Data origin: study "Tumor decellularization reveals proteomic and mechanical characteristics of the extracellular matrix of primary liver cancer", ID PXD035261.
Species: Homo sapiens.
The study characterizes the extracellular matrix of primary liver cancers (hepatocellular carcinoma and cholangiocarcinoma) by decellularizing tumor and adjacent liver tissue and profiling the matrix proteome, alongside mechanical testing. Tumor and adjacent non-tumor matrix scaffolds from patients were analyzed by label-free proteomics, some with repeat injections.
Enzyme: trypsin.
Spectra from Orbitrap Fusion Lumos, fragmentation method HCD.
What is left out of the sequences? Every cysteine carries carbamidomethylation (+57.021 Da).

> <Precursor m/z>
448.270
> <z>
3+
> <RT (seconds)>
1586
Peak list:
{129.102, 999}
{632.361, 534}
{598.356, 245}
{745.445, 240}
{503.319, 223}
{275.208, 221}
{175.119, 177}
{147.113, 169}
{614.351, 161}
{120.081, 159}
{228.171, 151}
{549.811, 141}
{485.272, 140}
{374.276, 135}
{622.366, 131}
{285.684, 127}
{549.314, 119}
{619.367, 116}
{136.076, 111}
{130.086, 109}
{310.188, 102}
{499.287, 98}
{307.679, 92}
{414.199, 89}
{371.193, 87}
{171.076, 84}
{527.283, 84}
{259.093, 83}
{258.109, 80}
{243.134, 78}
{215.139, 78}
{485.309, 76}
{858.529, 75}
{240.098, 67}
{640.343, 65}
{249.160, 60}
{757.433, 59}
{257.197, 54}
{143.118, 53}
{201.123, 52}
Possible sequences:
- VKQELLEEVKK: 0.99
Molecular formula: C60H107N15O19
Calculated mass: 1341.7868 Da
Intensity explained: 77%
Cleavages seen: 9 of 10
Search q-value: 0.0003
Protein: Vasodilator-stimulated phosphoprotein (VASP, P50552)
Position in protein: 347-357
Precursor neutral mass: 1341.788 Da
Annotation:
129.102 → y1-H2O
130.086 → y1-NH3
147.113 → y1
215.139 → internal EL-CO
228.171 → b2
240.098 → internal QE-H2O
243.134 → internal EL
257.197 → y2-H2O
258.109 → internal QE
259.093 → internal EE
275.208 → y2
307.679 → y5-H2O^2+
371.193 → internal QEL
374.276 → y3
485.272 → b4
485.309 → y4-H2O
499.287 → internal KQEL
503.319 → y4
549.314 → y9-H2O^2+
549.811 → y9-NH3^2+
598.356 → b5
614.351 → y5-H2O
622.366 → y10^2+
632.361 → y5
745.445 → y6
858.529 → y7